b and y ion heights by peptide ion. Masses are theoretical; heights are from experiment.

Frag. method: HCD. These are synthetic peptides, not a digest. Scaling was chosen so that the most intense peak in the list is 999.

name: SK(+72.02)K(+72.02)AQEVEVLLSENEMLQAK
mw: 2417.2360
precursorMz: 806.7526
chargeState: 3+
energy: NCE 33
peaks:
- {mz: 147.113, intensity: 686, annotation: "y1"}
- {mz: 218.150, intensity: 404, annotation: "y2"}
- {mz: 288.155, intensity: 251, annotation: "b2"}
- {mz: 346.208, intensity: 529, annotation: "y3"}
- {mz: 408.709, intensity: 450, annotation: "b6++"}
- {mz: 458.243, intensity: 460, annotation: "b7++"}
- {mz: 459.293, intensity: 431, annotation: "y4"}
- {mz: 488.271, intensity: 315, annotation: "b3"}
- {mz: 522.764, intensity: 661, annotation: "b8++"}
- {mz: 572.298, intensity: 242, annotation: "b9++"}
- {mz: 590.333, intensity: 212, annotation: "y5"}
- {mz: 687.367, intensity: 358, annotation: "b5"}
- {mz: 816.410, intensity: 847, annotation: "b6"}
- {mz: 833.419, intensity: 371, annotation: "y7"}
- {mz: 915.478, intensity: 293, annotation: "b7"}
- {mz: 962.461, intensity: 460, annotation: "y8"}
- {mz: 1044.521, intensity: 815, annotation: "b8"}
- {mz: 1049.493, intensity: 999, annotation: "y9"}
- {mz: 1162.577, intensity: 705, annotation: "y10"}

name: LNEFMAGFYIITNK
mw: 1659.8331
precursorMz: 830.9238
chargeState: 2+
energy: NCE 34
peaks:
- {mz: 147.113, intensity: 316, annotation: "y1"}
- {mz: 228.134, intensity: 999, annotation: "b2"}
- {mz: 261.156, intensity: 370, annotation: "y2"}
- {mz: 357.177, intensity: 579, annotation: "b3"}
- {mz: 362.203, intensity: 555, annotation: "y3"}
- {mz: 475.287, intensity: 543, annotation: "y4"}
- {mz: 504.245, intensity: 74, annotation: "b4"}
- {mz: 588.372, intensity: 155, annotation: "y5"}
- {mz: 751.435, intensity: 196, annotation: "y6"}
- {mz: 955.525, intensity: 316, annotation: "y8"}
- {mz: 1026.562, intensity: 460, annotation: "y9"}
- {mz: 1157.602, intensity: 293, annotation: "y10"}
- {mz: 1304.671, intensity: 164, annotation: "y11"}
- {mz: 1433.713, intensity: 112, annotation: "y12"}

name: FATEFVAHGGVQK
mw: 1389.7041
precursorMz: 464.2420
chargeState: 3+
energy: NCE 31
peaks:
- {mz: 138.089, intensity: 19, annotation: "y2++"}
- {mz: 147.113, intensity: 498, annotation: "y1"}
- {mz: 219.113, intensity: 674, annotation: "b2"}
- {mz: 275.171, intensity: 168, annotation: "y2"}
- {mz: 313.174, intensity: 267, annotation: "y6++"}
- {mz: 320.160, intensity: 49, annotation: "b3"}
- {mz: 348.693, intensity: 159, annotation: "y7++"}
- {mz: 374.240, intensity: 32, annotation: "y3"}
- {mz: 398.227, intensity: 231, annotation: "y8++"}
- {mz: 431.261, intensity: 197, annotation: "y4"}
- {mz: 449.203, intensity: 251, annotation: "b4"}
- {mz: 471.761, intensity: 649, annotation: "y9++"}
- {mz: 488.283, intensity: 619, annotation: "y5"}
- {mz: 509.243, intensity: 6, annotation: "b10++"}
- {mz: 536.283, intensity: 398, annotation: "y10++"}
- {mz: 586.807, intensity: 440, annotation: "y11++"}
- {mz: 622.325, intensity: 202, annotation: "y12++"}
- {mz: 625.342, intensity: 477, annotation: "y6"}
- {mz: 695.340, intensity: 44, annotation: "b6"}
- {mz: 696.379, intensity: 999, annotation: "y7"}
- {mz: 795.447, intensity: 391, annotation: "y8"}
- {mz: 942.516, intensity: 382, annotation: "y9"}
- {mz: 1017.479, intensity: 18, annotation: "b10"}
- {mz: 1071.558, intensity: 103, annotation: "y10"}
- {mz: 1116.547, intensity: 5, annotation: "b11"}

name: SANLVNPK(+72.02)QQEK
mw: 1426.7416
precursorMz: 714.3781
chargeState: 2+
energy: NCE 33
peaks:
- {mz: 147.113, intensity: 206, annotation: "y1"}
- {mz: 159.076, intensity: 145, annotation: "b2"}
- {mz: 273.119, intensity: 665, annotation: "b3"}
- {mz: 276.155, intensity: 38, annotation: "y2"}
- {mz: 386.203, intensity: 477, annotation: "b4"}
- {mz: 404.214, intensity: 82, annotation: "y3"}
- {mz: 415.224, intensity: 55, annotation: "y6++"}
- {mz: 485.272, intensity: 76, annotation: "b5"}
- {mz: 532.273, intensity: 165, annotation: "y4"}
- {mz: 599.315, intensity: 41, annotation: "b6"}
- {mz: 732.389, intensity: 118, annotation: "y5"}
- {mz: 829.441, intensity: 999, annotation: "y6"}
- {mz: 943.484, intensity: 919, annotation: "y7"}
- {mz: 1042.553, intensity: 432, annotation: "y8"}
- {mz: 1155.637, intensity: 85, annotation: "y9"}
- {mz: 1269.680, intensity: 42, annotation: "y10"}

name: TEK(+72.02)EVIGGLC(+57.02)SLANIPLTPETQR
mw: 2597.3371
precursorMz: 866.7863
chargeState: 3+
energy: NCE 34
peaks:
- {mz: 175.119, intensity: 399, annotation: "y1"}
- {mz: 330.166, intensity: 195, annotation: "b5++"}
- {mz: 404.225, intensity: 99, annotation: "y3"}
- {mz: 500.271, intensity: 90, annotation: "b9++"}
- {mz: 630.321, intensity: 247, annotation: "y5"}
- {mz: 886.452, intensity: 169, annotation: "b8"}
- {mz: 941.505, intensity: 999, annotation: "y8"}
- {mz: 1168.632, intensity: 153, annotation: "y10"}

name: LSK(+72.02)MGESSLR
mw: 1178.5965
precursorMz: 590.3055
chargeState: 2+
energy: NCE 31
peaks:
- {mz: 175.119, intensity: 169, annotation: "y1"}
- {mz: 201.123, intensity: 144, annotation: "b2"}
- {mz: 288.203, intensity: 22, annotation: "y2"}
- {mz: 296.158, intensity: 1, annotation: "y5++"}
- {mz: 359.676, intensity: 1, annotation: "b6++"}
- {mz: 375.235, intensity: 53, annotation: "y3"}
- {mz: 390.189, intensity: 13, annotation: "y7++"}
- {mz: 401.239, intensity: 167, annotation: "b3"}
- {mz: 462.267, intensity: 215, annotation: "y4"}
- {mz: 490.247, intensity: 178, annotation: "y8++"}
- {mz: 503.250, intensity: 11, annotation: "b9++"}
- {mz: 532.280, intensity: 20, annotation: "b4"}
- {mz: 533.763, intensity: 74, annotation: "y9++"}
- {mz: 591.310, intensity: 294, annotation: "y5"}
- {mz: 648.331, intensity: 999, annotation: "y6"}
- {mz: 718.344, intensity: 6, annotation: "b6"}
- {mz: 779.372, intensity: 973, annotation: "y7"}
- {mz: 979.488, intensity: 232, annotation: "y8"}
- {mz: 1005.492, intensity: 1, annotation: "b9"}
- {mz: 1066.520, intensity: 206, annotation: "y9"}

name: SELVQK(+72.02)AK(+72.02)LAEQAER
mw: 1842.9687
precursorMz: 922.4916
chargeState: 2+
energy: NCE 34
peaks:
- {mz: 175.119, intensity: 240, annotation: "y1"}
- {mz: 217.082, intensity: 708, annotation: "b2"}
- {mz: 304.162, intensity: 63, annotation: "y2"}
- {mz: 330.166, intensity: 742, annotation: "b3"}
- {mz: 375.199, intensity: 114, annotation: "y3"}
- {mz: 429.234, intensity: 126, annotation: "b4"}
- {mz: 503.257, intensity: 236, annotation: "y4"}
- {mz: 557.293, intensity: 45, annotation: "b5"}
- {mz: 632.300, intensity: 253, annotation: "y5"}
- {mz: 644.349, intensity: 14, annotation: "y10++"}
- {mz: 703.337, intensity: 529, annotation: "y6"}
- {mz: 708.378, intensity: 23, annotation: "y11++"}
- {mz: 757.409, intensity: 72, annotation: "b6"}
- {mz: 816.421, intensity: 566, annotation: "y7"}
- {mz: 828.446, intensity: 40, annotation: "b7"}
- {mz: 1016.537, intensity: 563, annotation: "y8"}
- {mz: 1028.562, intensity: 27, annotation: "b8"}
- {mz: 1087.574, intensity: 999, annotation: "y9"}
- {mz: 1141.646, intensity: 13, annotation: "b9"}
- {mz: 1287.690, intensity: 621, annotation: "y10"}
- {mz: 1415.749, intensity: 566, annotation: "y11"}
- {mz: 1514.817, intensity: 136, annotation: "y12"}
- {mz: 1627.901, intensity: 19, annotation: "y13"}

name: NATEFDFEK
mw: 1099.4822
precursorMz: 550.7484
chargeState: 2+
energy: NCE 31
peaks:
- {mz: 147.113, intensity: 509, annotation: "y1"}
- {mz: 186.087, intensity: 730, annotation: "b2"}
- {mz: 276.155, intensity: 412, annotation: "y2"}
- {mz: 287.135, intensity: 85, annotation: "b3"}
- {mz: 423.224, intensity: 336, annotation: "y3"}
- {mz: 458.208, intensity: 36, annotation: "y7++"}
- {mz: 538.251, intensity: 442, annotation: "y4"}
- {mz: 685.319, intensity: 567, annotation: "y5"}
- {mz: 814.362, intensity: 559, annotation: "y6"}
- {mz: 915.409, intensity: 999, annotation: "y7"}
- {mz: 986.447, intensity: 121, annotation: "y8"}

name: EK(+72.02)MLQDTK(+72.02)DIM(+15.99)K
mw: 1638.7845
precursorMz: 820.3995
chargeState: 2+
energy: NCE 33
peaks:
- {mz: 147.113, intensity: 403, annotation: "y1"}
- {mz: 294.148, intensity: 548, annotation: "y2"}
- {mz: 330.166, intensity: 999, annotation: "b2"}
- {mz: 407.232, intensity: 149, annotation: "y3"}
- {mz: 461.206, intensity: 504, annotation: "b3"}
- {mz: 522.259, intensity: 228, annotation: "y4"}
- {mz: 823.423, intensity: 191, annotation: "y6"}
- {mz: 938.450, intensity: 339, annotation: "y7"}
- {mz: 1066.509, intensity: 313, annotation: "y8"}
- {mz: 1179.593, intensity: 286, annotation: "y9"}
- {mz: 1310.633, intensity: 164, annotation: "y10"}

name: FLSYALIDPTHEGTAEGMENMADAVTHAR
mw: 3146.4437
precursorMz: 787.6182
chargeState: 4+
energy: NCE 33
peaks:
- {mz: 175.119, intensity: 394, annotation: "y1"}
- {mz: 246.156, intensity: 61, annotation: "y2"}
- {mz: 261.160, intensity: 603, annotation: "b2"}
- {mz: 348.192, intensity: 236, annotation: "b3"}
- {mz: 383.215, intensity: 131, annotation: "y3"}
- {mz: 420.720, intensity: 70, annotation: "y8++"}
- {mz: 484.263, intensity: 418, annotation: "y4"}
- {mz: 582.292, intensity: 85, annotation: "b5"}
- {mz: 583.331, intensity: 203, annotation: "y5"}
- {mz: 654.368, intensity: 535, annotation: "y6"}
- {mz: 695.376, intensity: 70, annotation: "b6"}
- {mz: 701.814, intensity: 67, annotation: "y13++"}
- {mz: 742.328, intensity: 178, annotation: "y21+++"}
- {mz: 769.395, intensity: 856, annotation: "y7"}
- {mz: 840.432, intensity: 999, annotation: "y8"}
- {mz: 971.473, intensity: 344, annotation: "y9"}
- {mz: 1013.939, intensity: 165, annotation: "y19++"}
- {mz: 1085.516, intensity: 435, annotation: "y10"}
- {mz: 1112.989, intensity: 450, annotation: "y21++"}
- {mz: 1170.503, intensity: 222, annotation: "y22++"}
- {mz: 1214.558, intensity: 195, annotation: "y11"}
- {mz: 1227.045, intensity: 154, annotation: "y23++"}
- {mz: 1402.620, intensity: 133, annotation: "y13"}

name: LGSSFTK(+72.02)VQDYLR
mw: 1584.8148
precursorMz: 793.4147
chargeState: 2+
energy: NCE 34
peaks:
- {mz: 171.113, intensity: 258, annotation: "b2"}
- {mz: 175.119, intensity: 328, annotation: "y1"}
- {mz: 258.145, intensity: 113, annotation: "b3"}
- {mz: 288.203, intensity: 104, annotation: "y2"}
- {mz: 345.177, intensity: 23, annotation: "b4"}
- {mz: 451.266, intensity: 432, annotation: "y3"}
- {mz: 492.245, intensity: 32, annotation: "b5"}
- {mz: 497.272, intensity: 28, annotation: "y7++"}
- {mz: 547.796, intensity: 26, annotation: "y8++"}
- {mz: 566.293, intensity: 223, annotation: "y4"}
- {mz: 694.352, intensity: 670, annotation: "y5"}
- {mz: 793.409, intensity: 889, annotation: "b7"}
- {mz: 793.420, intensity: 889, annotation: "y6"}
- {mz: 993.536, intensity: 612, annotation: "y7"}
- {mz: 1094.584, intensity: 999, annotation: "y8"}
- {mz: 1241.652, intensity: 394, annotation: "y9"}
- {mz: 1328.684, intensity: 184, annotation: "y10"}
- {mz: 1415.717, intensity: 71, annotation: "y11"}
- {mz: 1472.738, intensity: 138, annotation: "y12"}

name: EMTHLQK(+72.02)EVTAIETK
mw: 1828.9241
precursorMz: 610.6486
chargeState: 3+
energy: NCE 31
peaks:
- {mz: 147.113, intensity: 311, annotation: "y1"}
- {mz: 248.160, intensity: 504, annotation: "y2"}
- {mz: 261.090, intensity: 35, annotation: "b2"}
- {mz: 281.166, intensity: 11, annotation: "y5++"}
- {mz: 331.690, intensity: 53, annotation: "y6++"}
- {mz: 377.203, intensity: 235, annotation: "y3"}
- {mz: 470.731, intensity: 70, annotation: "b7++"}
- {mz: 490.287, intensity: 316, annotation: "y4"}
- {mz: 499.197, intensity: 59, annotation: "b4"}
- {mz: 535.253, intensity: 56, annotation: "b8++"}
- {mz: 545.803, intensity: 51, annotation: "y9++"}
- {mz: 561.324, intensity: 844, annotation: "y5"}
- {mz: 584.787, intensity: 8, annotation: "b9++"}
- {mz: 612.281, intensity: 92, annotation: "b5"}
- {mz: 635.311, intensity: 5, annotation: "b10++"}
- {mz: 662.372, intensity: 999, annotation: "y6"}
- {mz: 666.374, intensity: 12, annotation: "y11++"}
- {mz: 670.829, intensity: 3, annotation: "b11++"}
- {mz: 727.371, intensity: 8, annotation: "b12++"}
- {mz: 734.904, intensity: 9, annotation: "y12++"}
- {mz: 740.340, intensity: 280, annotation: "b6"}
- {mz: 761.440, intensity: 425, annotation: "y7"}
- {mz: 785.428, intensity: 69, annotation: "y13++"}
- {mz: 791.893, intensity: 5, annotation: "b13++"}
- {mz: 850.948, intensity: 9, annotation: "y14++"}
- {mz: 890.483, intensity: 205, annotation: "y8"}
- {mz: 940.456, intensity: 158, annotation: "b7"}
- {mz: 1069.498, intensity: 142, annotation: "b8"}
- {mz: 1090.599, intensity: 22, annotation: "y9"}
- {mz: 1168.567, intensity: 19, annotation: "b9"}
- {mz: 1331.742, intensity: 17, annotation: "y11"}
- {mz: 1453.736, intensity: 2, annotation: "b12"}

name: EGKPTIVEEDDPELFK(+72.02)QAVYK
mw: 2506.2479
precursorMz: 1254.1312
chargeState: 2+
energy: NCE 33
peaks:
- {mz: 147.113, intensity: 279, annotation: "y1"}
- {mz: 310.176, intensity: 613, annotation: "y2"}
- {mz: 315.166, intensity: 268, annotation: "b3"}
- {mz: 409.245, intensity: 264, annotation: "y3"}
- {mz: 480.282, intensity: 516, annotation: "y4"}
- {mz: 513.267, intensity: 297, annotation: "b5"}
- {mz: 608.340, intensity: 755, annotation: "y5"}
- {mz: 626.351, intensity: 386, annotation: "b6"}
- {mz: 725.419, intensity: 272, annotation: "b7"}
- {mz: 808.456, intensity: 550, annotation: "y6"}
- {mz: 955.525, intensity: 332, annotation: "y7"}
- {mz: 1213.558, intensity: 387, annotation: "b11"}
- {mz: 1294.704, intensity: 999, annotation: "y10"}
- {mz: 1782.843, intensity: 310, annotation: "y14"}
- {mz: 1881.912, intensity: 236, annotation: "y15"}

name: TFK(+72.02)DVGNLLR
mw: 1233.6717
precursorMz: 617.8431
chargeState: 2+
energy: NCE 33
peaks:
- {mz: 175.119, intensity: 175, annotation: "y1"}
- {mz: 249.123, intensity: 102, annotation: "b2"}
- {mz: 288.203, intensity: 77, annotation: "y2"}
- {mz: 401.287, intensity: 52, annotation: "y3"}
- {mz: 449.239, intensity: 107, annotation: "b3"}
- {mz: 493.785, intensity: 91, annotation: "y8++"}
- {mz: 515.330, intensity: 52, annotation: "y4"}
- {mz: 564.266, intensity: 47, annotation: "b4"}
- {mz: 567.319, intensity: 40, annotation: "y9++"}
- {mz: 572.352, intensity: 449, annotation: "y5"}
- {mz: 663.335, intensity: 8, annotation: "b5"}
- {mz: 671.420, intensity: 582, annotation: "y6"}
- {mz: 720.356, intensity: 9, annotation: "b6"}
- {mz: 786.447, intensity: 999, annotation: "y7"}
- {mz: 986.563, intensity: 911, annotation: "y8"}
- {mz: 1133.631, intensity: 29, annotation: "y9"}